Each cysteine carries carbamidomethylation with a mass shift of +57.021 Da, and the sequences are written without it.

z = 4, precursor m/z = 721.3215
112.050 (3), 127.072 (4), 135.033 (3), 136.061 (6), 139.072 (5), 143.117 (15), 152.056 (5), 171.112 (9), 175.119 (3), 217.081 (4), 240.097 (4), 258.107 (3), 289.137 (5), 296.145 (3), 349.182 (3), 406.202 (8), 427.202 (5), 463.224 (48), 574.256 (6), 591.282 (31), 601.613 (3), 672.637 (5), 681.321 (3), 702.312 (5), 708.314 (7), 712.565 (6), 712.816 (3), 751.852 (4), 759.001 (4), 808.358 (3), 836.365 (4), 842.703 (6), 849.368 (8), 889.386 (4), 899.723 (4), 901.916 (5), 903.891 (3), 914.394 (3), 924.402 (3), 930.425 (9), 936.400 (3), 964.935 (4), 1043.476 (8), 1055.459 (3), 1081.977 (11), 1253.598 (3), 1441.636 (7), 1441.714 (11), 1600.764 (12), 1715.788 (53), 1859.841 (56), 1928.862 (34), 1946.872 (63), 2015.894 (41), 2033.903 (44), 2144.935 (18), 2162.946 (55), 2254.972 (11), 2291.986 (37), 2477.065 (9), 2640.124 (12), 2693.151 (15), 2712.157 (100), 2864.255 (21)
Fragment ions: 175.119 y1 +R | 349.182 y3 +SS | 406.202 y4 +G | 463.224 y5 +G | 591.282 y6 +Q | 296.145 y6²⁺ | 849.368 y8 +EE | 936.400 y9 +S | 842.703 y25³⁺ | 2712.157 y27 +AD | 171.112 b2 +AV | 1043.476 b10 | 1600.764 b16 | 1715.788 b17 +D | 901.916 b18²⁺ +S | 601.613 b18³⁺ | 1859.841 b19 +G | 930.425 b19²⁺ | 1946.872 b20 +S | 2033.903 b21 +S | 2162.946 b22 +E | 1081.977 b22²⁺ | 2291.986 b23 +E | 2477.065 b25 +QG | 574.256 y6-NH3 | 702.312 y7-H2O | 1928.862 b20-H2O | 964.935 b20-H2O²⁺ | 2015.894 b21-H2O | 2144.935 b22-H2O | 143.117 a2 | 1441.636 p²⁺ | 217.081 int. DT | 240.097 int. EQ-H2O | 258.107 int. EQ
Peptide candidates:
  AVADTRDQADGSRASVDSGSSEEQGGSSR (0.99)
Monoisotopic mass: 2881.2670 Da
Precursor mass error: -3.5 ppm
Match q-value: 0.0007
Residues whose order the peaks leave open: A1-V2, A3-D4, T5-D10, G11-V16

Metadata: Protein cleavage by trypsin. Instrument used: Orbitrap Fusion Lumos.